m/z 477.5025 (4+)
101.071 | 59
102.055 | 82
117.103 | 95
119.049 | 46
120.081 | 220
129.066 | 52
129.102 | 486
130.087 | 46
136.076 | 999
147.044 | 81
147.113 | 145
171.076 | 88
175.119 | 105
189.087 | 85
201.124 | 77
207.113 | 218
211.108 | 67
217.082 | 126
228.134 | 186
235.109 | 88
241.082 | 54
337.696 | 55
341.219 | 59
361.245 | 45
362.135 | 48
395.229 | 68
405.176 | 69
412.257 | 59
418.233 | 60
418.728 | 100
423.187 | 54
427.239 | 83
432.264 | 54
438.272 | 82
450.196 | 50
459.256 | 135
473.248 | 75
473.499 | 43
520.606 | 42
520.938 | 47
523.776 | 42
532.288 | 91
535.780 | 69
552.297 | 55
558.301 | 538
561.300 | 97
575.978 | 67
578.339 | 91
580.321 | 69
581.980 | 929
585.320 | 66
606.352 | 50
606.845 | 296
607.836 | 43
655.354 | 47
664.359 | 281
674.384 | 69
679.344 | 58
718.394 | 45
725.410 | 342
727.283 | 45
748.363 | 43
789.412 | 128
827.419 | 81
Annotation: 175.119 is y(1), 561.300 is y(4), 674.384 is y(5), 337.696 is y(5)²⁺, 789.412 is y(6), 459.256 is y(7)²⁺, 523.776 is y(8)²⁺, 580.321 is y(9)²⁺, 520.606 is y(12)³⁺, 558.301 is y(13)³⁺, 581.980 is y(14)³⁺, 235.109 is b(2), 748.363 is b(6), 207.113 is a(2), 473.248 is p-NH3⁴⁺, 102.055 is immonium E, 136.076 is immonium Y, 473.499 is p-NH3⁴⁺+i, 520.938 is y(12)³⁺+i
Ranked matches:
1) YAIREDIEKDIEKER (near certain, 99%)
PTMs: none; Formula: C82H135N23O29; Monoisotopic mass: 1905.9796 Da; Bonds covered: 10 of 14; Precursor neutral mass: 1905.981 Da; Residues the ladder does not order: R4-D6, E12-E14

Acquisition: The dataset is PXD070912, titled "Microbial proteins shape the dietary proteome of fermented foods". Recorded for this sample: material: tempeh; extract: SDS lysate, S-Trap tryptic peptides. Proteolysis: trypsin. Mass spectrometer Orbitrap Exploris 480, fragmentation HCD.